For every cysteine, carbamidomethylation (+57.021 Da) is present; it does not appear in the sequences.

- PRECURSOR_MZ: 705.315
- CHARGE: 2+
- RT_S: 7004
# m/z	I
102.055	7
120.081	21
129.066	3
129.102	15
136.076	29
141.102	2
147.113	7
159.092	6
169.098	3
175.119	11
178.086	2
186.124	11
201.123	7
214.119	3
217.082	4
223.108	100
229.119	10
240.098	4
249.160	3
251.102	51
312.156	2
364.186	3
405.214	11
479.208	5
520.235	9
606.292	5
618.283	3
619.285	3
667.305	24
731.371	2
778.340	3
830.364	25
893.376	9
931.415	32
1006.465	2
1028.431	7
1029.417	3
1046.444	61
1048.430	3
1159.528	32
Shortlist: {"SYIDTYFDTER": "confident, 99%"}
Calculated monoisotopic mass: 1408.6147 Da | Intensity explained: 82% | Precursor neutral mass: 1408.615 Da
Fragment matches: 175.119 y1; 405.214 y3; 520.235 y4; 667.305 y5; 830.364 y6; 931.415 y7; 1046.444 y8; 1159.528 y9; 251.102 b2; 364.186 b3; 1028.431 y8-18; 1029.417 y8-17; 223.108 a2; 201.123 int(ID-28); 217.082 int(DT); 229.119 int(ID); 102.055 imm. E; 120.081 imm. F; 136.076 imm. Y

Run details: Biological source: Homo sapiens. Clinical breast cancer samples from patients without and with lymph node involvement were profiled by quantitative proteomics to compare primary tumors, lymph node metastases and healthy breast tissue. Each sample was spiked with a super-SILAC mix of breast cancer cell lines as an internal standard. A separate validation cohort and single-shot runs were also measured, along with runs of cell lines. Experimental condition: strain: MCF7; material: cell line. Fragmentation technique: HCD.